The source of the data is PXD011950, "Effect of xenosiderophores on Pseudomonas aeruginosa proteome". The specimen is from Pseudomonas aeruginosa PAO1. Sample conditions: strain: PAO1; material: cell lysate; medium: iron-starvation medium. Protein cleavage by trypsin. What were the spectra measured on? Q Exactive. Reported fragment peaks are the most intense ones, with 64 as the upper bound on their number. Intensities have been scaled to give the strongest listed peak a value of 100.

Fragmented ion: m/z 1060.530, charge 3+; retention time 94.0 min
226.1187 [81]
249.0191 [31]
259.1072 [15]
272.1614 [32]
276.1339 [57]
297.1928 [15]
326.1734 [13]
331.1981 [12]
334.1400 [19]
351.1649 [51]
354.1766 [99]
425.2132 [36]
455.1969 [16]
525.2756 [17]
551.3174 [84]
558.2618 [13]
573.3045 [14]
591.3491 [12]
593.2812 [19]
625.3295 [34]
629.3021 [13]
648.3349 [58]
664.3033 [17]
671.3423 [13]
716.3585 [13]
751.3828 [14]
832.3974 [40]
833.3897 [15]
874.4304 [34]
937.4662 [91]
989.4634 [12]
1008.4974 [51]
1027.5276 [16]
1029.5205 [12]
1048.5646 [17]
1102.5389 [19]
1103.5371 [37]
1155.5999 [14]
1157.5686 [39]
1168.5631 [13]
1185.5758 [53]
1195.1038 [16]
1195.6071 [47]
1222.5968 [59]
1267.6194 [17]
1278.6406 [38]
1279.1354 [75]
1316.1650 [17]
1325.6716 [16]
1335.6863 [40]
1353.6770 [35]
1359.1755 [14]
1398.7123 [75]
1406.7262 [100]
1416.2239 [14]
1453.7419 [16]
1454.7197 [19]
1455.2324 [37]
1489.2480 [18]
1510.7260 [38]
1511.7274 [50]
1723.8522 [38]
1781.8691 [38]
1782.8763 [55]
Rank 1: TVAPQQPAPQHTEAPVEPAKPMPEPSLFQG
Assignment confidence: 0.90
Close rivals: n/a
Mods: none
Intensity explained: 46%
Cleavages seen: 9 of 29
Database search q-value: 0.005
Source protein: Ribonuclease E (rne, Q9HZM8)
Location: 527-556
Termini: one end was not made by the enzyme
Ions assigned: 272.1614 -> b_3; 297.1928 -> int. PAK; 326.1734 -> int. PVE; 334.1400 -> y_3-17; 351.1649 -> y_3; 354.1766 -> int. PQQ; 425.2132 -> int. APQQ; 455.1969 -> int. PMPE; 573.3045 -> int. PSLFQ; 625.3295 -> b_6; 648.3349 -> y_6; 664.3033 -> int. PQHTEA; 671.3423 -> int. PEPSLF; 874.4304 -> y_8; 1102.5389 -> y_10; 1155.5999 -> b_11; 1185.5758 -> y_22-17^2; 1398.7123 -> y_13; 1406.7262 -> b_27-17^2; 1454.7197 -> y_27^2; 1455.2324 -> y_27^2 iso1; 1510.7260 -> y_14-17; 1511.7274 -> y_14-17 iso1; 1723.8522 -> y_16; 1781.8691 -> b_17; 1782.8763 -> b_17 iso1